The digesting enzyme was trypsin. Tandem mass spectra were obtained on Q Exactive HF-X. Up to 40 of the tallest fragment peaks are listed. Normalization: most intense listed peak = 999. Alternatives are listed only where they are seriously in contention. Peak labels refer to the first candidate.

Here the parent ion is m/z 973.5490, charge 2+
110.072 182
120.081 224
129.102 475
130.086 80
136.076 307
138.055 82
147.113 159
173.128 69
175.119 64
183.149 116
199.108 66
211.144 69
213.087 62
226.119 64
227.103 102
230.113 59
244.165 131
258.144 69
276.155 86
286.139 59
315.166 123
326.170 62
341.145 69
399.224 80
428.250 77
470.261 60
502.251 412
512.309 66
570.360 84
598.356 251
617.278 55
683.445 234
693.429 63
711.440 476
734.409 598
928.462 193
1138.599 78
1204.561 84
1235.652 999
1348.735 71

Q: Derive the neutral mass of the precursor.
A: Computed: 1945.083 Da. Method: (m/z − 1.00728) × 2.

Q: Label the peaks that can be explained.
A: 129.10 y1-H2O | 130.09 y1-NH3 | 147.11 y1 | 183.15 LP-CO internal | 199.11 PT internal | 211.14 LP internal | 213.09 DP internal | 227.10 PE internal | 258.14 y2-H2O | 276.16 y2 | 286.14 DIG internal | 315.17 b3 | 326.17 LDP internal | 399.22 DIGL internal | 428.25 b4 | 502.25 y4 | 570.36 a6 | 598.36 b6 | 617.28 y5 | 683.45 a7 | 693.43 b7-H2O | 711.44 b7 | 928.46 y8 | 1138.60 y10 | 1235.65 y11 | 1348.74 y12

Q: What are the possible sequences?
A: KADIGLLPPLPTLDPEEK (almost certain)

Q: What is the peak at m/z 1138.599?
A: You are looking at y10 at m/z 1138.599, which corresponds to the last 10 residues (PLPTLDPEEK), charge 1+.

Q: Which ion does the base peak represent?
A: m/z 1235.652 is labelled y11, which refers to the last 11 residues (PPLPTLDPEEK), charge 1+.

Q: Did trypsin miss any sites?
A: n = 1; after K1.